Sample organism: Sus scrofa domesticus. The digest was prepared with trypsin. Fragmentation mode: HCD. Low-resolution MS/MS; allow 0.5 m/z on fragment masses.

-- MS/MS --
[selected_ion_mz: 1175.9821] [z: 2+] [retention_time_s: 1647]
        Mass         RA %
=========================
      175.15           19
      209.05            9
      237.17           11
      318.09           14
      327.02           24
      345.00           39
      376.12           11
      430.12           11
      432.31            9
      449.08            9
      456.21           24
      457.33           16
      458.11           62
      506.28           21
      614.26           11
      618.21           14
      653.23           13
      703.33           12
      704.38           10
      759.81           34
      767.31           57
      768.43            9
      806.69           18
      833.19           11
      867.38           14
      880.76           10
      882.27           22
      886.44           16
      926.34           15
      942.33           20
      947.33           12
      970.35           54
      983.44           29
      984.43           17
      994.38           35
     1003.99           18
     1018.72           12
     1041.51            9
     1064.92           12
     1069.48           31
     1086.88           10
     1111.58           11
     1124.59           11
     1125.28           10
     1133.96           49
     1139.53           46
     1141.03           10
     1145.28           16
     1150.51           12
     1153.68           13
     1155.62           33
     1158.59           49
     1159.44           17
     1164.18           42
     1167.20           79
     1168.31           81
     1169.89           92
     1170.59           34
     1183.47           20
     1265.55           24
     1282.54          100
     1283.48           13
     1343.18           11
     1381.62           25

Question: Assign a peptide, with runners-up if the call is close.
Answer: (fo)-GGSDLC(cam)SQHVNGQTDNFGNC(cam)R
Probability correct: 0.85
Other contenders: n/a

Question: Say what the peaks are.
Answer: 175.15 (y(1)), 449.08 (y(3)), 506.28 (y(4)), 653.23 (y(5)), 767.31 (y(6)), 882.27 (y(7)), 983.44 (y(8)), 1111.58 (y(9)), 1168.31 (y(10)), 1282.54 (y(11)), 1381.62 (y(12)), 759.81 (y(13)^2+), 867.38 (y(15)^2+), 947.33 (y(16)^2+), 1003.99 (y(17)^2+), 1133.96 (y(20)^2+), 345.00 (b(4)), 458.11 (b(5)), 618.21 (b(6)), 833.19 (b(8)), 970.35 (b(9)), 1069.48 (b(10)), 1183.47 (b(11)), 318.09 (y(2)-NH3), 1150.51 (y(10)-H2O), 1265.55 (y(11)-NH3), 327.02 (b(4)-H2O), 430.12 (a(5)), 942.33 (a(9)), 1167.20 (precursor-H2O^2+), 768.43 (y(6) isotope), 984.43 (y(8) isotope), 1283.48 (y(11) isotope)